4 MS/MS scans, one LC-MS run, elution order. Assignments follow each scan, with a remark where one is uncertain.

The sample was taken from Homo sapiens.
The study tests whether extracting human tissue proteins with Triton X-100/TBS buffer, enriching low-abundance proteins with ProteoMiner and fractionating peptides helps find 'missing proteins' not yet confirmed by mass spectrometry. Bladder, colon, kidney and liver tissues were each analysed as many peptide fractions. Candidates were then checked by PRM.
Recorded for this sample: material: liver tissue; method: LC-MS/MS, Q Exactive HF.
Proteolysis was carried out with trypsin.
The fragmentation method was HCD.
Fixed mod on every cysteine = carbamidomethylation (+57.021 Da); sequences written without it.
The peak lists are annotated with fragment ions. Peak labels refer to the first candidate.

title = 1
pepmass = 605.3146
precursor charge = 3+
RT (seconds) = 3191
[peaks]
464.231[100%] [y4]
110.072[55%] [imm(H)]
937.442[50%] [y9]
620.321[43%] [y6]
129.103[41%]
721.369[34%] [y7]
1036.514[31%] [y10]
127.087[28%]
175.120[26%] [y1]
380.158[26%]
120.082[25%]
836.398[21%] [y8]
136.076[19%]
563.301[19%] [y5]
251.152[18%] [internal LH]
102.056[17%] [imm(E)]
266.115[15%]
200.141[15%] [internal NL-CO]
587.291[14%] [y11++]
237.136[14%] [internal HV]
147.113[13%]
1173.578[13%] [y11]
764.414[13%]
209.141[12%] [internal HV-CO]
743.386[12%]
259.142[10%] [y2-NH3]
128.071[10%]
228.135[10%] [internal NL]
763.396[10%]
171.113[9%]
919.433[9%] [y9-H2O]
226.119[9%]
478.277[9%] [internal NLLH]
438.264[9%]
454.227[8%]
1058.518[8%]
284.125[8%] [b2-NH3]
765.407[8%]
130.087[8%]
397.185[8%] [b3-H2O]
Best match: [Carbamyl]-EKNLLHVTDTGVGMTR
Probability: 98%
Not ruled out: none

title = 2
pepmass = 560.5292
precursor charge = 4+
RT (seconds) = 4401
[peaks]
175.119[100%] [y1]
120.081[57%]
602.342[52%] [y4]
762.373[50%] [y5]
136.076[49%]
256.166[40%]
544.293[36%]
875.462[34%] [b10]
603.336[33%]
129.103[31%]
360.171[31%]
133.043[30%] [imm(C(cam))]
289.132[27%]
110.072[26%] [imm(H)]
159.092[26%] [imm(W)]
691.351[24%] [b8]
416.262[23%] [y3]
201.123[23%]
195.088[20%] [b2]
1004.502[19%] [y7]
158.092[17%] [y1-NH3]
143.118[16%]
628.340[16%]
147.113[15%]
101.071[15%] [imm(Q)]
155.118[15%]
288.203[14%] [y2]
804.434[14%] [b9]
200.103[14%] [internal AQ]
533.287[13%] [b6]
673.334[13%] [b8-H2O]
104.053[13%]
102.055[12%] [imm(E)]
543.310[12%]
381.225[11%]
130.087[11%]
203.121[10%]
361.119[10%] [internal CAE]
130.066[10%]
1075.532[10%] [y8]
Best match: GHPLGATGLAQCAELCWQLR at M+1
Probability: 90%
Not ruled out: none

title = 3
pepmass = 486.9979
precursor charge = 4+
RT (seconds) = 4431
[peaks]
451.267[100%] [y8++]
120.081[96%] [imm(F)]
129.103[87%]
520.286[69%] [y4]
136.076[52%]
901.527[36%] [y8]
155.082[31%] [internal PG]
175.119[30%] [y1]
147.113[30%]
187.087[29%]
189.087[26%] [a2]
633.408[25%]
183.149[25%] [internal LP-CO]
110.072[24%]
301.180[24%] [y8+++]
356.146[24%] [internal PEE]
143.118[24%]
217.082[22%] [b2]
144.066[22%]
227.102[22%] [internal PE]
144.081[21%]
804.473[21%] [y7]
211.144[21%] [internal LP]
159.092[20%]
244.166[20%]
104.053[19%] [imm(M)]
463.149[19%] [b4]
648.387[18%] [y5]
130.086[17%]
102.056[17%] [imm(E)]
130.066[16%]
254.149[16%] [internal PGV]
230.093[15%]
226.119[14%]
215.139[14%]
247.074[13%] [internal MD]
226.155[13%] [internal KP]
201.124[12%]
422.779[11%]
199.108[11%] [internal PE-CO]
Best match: DTMDLPEELPGVKPFTR
Probability: 90%
Not ruled out: none

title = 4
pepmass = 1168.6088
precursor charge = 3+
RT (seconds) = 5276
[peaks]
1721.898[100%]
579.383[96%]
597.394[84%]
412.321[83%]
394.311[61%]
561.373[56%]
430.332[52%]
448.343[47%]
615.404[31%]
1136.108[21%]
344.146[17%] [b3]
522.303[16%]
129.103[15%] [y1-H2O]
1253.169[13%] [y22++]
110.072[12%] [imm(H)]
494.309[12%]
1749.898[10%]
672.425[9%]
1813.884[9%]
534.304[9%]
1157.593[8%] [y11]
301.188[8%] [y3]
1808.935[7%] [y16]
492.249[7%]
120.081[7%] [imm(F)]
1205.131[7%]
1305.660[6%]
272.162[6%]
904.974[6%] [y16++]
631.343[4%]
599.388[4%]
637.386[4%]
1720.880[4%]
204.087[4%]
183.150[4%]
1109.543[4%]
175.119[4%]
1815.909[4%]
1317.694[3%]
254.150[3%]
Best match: IDDIADGAVKPPPNKYPIFFFGTHETAFLGPK at M+1
Probability: 55%
Not ruled out: none